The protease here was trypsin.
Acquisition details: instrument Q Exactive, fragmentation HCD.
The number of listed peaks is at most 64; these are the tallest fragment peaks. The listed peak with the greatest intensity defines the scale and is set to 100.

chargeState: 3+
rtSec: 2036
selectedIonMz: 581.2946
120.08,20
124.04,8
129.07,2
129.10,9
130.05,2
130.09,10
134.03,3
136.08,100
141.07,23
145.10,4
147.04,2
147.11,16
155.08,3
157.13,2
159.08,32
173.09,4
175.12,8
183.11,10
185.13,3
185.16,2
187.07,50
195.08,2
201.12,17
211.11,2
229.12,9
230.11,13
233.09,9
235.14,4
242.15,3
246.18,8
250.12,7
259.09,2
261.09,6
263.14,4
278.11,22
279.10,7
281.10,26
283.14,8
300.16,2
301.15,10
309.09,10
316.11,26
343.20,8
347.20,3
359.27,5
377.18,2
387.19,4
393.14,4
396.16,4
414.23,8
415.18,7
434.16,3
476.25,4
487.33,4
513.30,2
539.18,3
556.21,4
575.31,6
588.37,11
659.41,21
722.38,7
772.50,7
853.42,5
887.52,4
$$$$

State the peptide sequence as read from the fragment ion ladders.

The neutral mass of the precursor (m/z 581.2946, 3+) is 1740.862 Da.

y series | from C-terminus | start H2O + H+ (19.018):
y1 147.11: +128.09 = K
y2 246.18: +99.07 = V
y3 359.27: +113.09 = L/I
y4 487.33: +128.06 = Q
y5 588.37: +101.04 = T
y6 659.41: +71.04 = A
y7 772.50: +113.09 = L/I
y8 887.52: +115.02 = D
From the final y ion to the full peptide (MH+): 854.35 = residues not identified by this step

Take a proton (1.007) as the start and read the b series from the N-terminus:
b? 187.07: +186.06 = possibly W, or A + D, or E + G
b? 316.11: +129.04 = E
b? 415.18: +99.07 = V

Given the precursor mass, the b ion at 415.18 and the y ion at 887.52 break bonds that are 440.18 apart: residues not identified by this step

Reading, N- to C-terminus: <gap 186.06>EV<gap 440.18>DLATQLVK (unresolved stretches are given as masses). Leu and Ile weigh the same, so both are written L.

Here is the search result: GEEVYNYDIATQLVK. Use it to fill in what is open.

GE weighs 186.064, for the gap of 186.06.
YNY weighs 440.170, for the gap of 440.18.
Calculated mass 1740.857 Da; observed 1740.862 Da.

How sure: very strong, 99%
Annotated peaks:
mz,ion
129.10,y1-H2O
130.09,y1-NH3
136.08,imm Y
145.10,internal AT-CO
147.11,y1
155.08,internal AT-H2O
157.13,internal IA-CO
159.08,a2
173.09,internal AT
185.13,internal IA
187.07,b2
201.12,internal EV-CO
211.11,internal EV-H2O
229.12,internal EV
230.11,internal TQ
235.14,internal VY-CO
242.15,internal QL
246.18,y2
250.12,internal YN-CO
259.09,internal EE
263.14,internal VY
278.11,internal YN
279.10,internal YD
283.14,internal ATQ-H2O
300.16,internal DIA
301.15,internal ATQ
316.11,b3
343.20,internal TQL
359.27,y3
377.18,internal VYN
387.19,a4
393.14,internal NYD
414.23,internal IATQ
415.18,b4
487.33,y4
556.21,internal YNYD
588.37,y5
659.41,y6
772.50,y7
887.52,y8